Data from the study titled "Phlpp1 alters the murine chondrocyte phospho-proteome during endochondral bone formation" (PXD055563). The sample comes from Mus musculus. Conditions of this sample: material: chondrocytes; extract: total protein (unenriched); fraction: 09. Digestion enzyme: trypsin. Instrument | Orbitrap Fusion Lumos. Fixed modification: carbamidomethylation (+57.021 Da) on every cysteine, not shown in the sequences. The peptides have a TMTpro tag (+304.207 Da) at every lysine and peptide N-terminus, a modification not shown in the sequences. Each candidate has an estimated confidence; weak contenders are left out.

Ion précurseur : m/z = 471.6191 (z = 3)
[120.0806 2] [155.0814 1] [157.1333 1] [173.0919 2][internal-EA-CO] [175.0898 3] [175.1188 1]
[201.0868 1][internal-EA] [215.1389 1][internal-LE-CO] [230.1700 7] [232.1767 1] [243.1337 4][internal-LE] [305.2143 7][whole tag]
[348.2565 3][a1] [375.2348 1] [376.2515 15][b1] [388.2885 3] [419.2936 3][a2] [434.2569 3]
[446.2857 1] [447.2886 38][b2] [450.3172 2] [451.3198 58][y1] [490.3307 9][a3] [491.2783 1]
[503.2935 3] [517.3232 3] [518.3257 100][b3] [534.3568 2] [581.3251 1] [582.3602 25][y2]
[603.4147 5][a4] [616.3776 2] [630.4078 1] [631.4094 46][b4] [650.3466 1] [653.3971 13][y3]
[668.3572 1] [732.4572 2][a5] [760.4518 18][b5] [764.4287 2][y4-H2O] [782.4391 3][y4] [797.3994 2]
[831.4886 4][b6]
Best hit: AAALEAMK [confident]
Monoisotopic mass: 1411.8354 Da; Explained intensity: 88%; Bonds covered: 7 of 7; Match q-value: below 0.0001; Organism: Mus musculus